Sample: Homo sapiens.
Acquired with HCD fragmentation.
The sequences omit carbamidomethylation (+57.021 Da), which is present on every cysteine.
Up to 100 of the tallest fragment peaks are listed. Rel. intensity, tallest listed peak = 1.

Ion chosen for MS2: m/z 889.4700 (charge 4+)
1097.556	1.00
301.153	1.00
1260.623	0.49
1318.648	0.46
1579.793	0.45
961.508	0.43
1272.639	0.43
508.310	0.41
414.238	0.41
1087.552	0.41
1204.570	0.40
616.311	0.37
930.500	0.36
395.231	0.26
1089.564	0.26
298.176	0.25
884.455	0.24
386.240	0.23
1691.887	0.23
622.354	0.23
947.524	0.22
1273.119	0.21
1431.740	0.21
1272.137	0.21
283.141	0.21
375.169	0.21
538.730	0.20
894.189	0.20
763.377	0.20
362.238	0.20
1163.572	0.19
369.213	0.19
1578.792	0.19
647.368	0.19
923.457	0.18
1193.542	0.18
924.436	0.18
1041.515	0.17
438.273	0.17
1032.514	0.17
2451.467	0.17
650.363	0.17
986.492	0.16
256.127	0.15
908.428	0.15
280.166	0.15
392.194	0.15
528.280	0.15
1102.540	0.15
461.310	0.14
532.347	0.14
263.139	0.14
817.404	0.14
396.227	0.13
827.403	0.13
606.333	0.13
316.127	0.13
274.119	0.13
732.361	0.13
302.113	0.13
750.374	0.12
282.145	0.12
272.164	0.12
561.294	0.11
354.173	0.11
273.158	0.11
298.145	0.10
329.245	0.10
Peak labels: y3 +SKK = 362.238 | y4 +V = 461.310 | y5 +A = 532.347 | y6 +D = 647.368 | y8 +WQ = 961.508 | y11 +NNE = 1318.648 | y12 +I = 1431.740 | y13 +F = 1578.792 | y14 +L = 1691.887 | y18++ = 1097.556 | b4 = 301.153 | b5 +L = 414.238 | b4-H2O = 283.141 | b5-H2O = 396.227 | a4 = 273.158 | a5 = 386.240 | int LPS-H2O = 280.166 | int PSP = 282.145 | int LPS = 298.176 | int ALPS = 369.213 | int PYN = 375.169 | int LPSP = 395.231 | int PILN = 438.273 | int PYNQL = 616.311 | int PYNQLF = 763.377 | y13 isotope = 1579.793
Top hit: SAAALPSPILNPDIPYNQLFINNEWQDAVSKK as its M+1 isotope, fairly confident
PTMs: none; Theoretical neutral mass: 3552.8253 Da; Bonds covered: 12 of 31; Organism: Homo sapiens; Neutral mass: 3553.851 Da (M+1 peak)